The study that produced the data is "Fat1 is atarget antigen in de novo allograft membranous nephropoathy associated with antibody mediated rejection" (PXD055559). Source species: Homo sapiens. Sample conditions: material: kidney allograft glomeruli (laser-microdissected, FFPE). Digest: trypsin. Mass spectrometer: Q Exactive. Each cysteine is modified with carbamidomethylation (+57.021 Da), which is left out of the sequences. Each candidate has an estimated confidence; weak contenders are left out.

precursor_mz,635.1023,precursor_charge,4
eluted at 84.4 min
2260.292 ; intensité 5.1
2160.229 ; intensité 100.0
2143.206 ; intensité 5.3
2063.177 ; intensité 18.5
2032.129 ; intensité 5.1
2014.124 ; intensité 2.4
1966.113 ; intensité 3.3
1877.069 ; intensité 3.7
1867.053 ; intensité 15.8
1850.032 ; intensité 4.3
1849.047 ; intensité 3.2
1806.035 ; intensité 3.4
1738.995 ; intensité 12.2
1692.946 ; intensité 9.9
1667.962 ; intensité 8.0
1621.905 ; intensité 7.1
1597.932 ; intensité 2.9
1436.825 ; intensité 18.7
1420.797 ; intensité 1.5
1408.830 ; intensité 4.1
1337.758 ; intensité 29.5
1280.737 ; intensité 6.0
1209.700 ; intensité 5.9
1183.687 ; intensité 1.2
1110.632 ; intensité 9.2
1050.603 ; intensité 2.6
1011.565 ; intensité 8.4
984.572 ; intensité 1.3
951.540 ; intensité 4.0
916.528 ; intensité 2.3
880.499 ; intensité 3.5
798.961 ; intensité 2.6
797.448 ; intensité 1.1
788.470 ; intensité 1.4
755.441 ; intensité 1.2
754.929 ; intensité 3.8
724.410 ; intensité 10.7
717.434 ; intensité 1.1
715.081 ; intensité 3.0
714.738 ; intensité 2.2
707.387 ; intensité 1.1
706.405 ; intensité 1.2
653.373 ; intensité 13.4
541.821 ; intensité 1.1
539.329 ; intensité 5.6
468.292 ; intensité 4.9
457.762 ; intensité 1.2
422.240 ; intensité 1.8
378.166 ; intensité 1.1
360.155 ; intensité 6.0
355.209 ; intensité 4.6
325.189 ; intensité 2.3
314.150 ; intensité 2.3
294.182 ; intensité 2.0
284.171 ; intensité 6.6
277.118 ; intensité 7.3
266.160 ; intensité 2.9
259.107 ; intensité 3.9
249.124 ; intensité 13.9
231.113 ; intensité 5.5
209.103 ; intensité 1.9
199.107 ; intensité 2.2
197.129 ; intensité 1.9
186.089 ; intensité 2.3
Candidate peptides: {"EFTPPVQAAYQK[+28.0313]VVAGVANALAHK": "high, 85%"}
Elemental formula: C117H185N31O32
Monoisotopic mass: 2536.3802 Da
Precursor error: -0.0 ppm
Explained intensity: 64%
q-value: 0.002
From protein: Hemoglobin subunit beta (HBB, P68871)
Stretches of unproven order: E1-F2, Q11-V13, G16-V17, H23-K24
Interpreted peaks:
  284.171 y2 +HK
  355.209 y3 +A
  468.292 y4 +L
  539.329 y5 +A
  653.373 y6 +N
  724.410 y7 +A
  880.499 y9 +GV
  951.540 y10 +A
  1050.603 y11 +V
  717.434 y14^2 +QK[+28.0313]V
  798.961 y15^2 +Y
  1667.962 y16 +A
  1738.995 y17 +A
  1867.053 y18 +Q
  1966.113 y19 +V
  2063.177 y20 +P
  2160.229 y21 +P
  277.118 b2 +EF
  378.166 b3 +T
  266.160 y2-H2O
  707.387 y7-NH3
  1850.032 y18-NH3
  2143.206 y21-NH3
  259.107 b2-H2O
  360.155 b3-H2O
  249.124 a2
  197.129 PV internal
  199.107 TP internal
  209.103 AH internal
  294.182 PPV internal
  325.189 PVQ internal
  422.240 PPVQ internal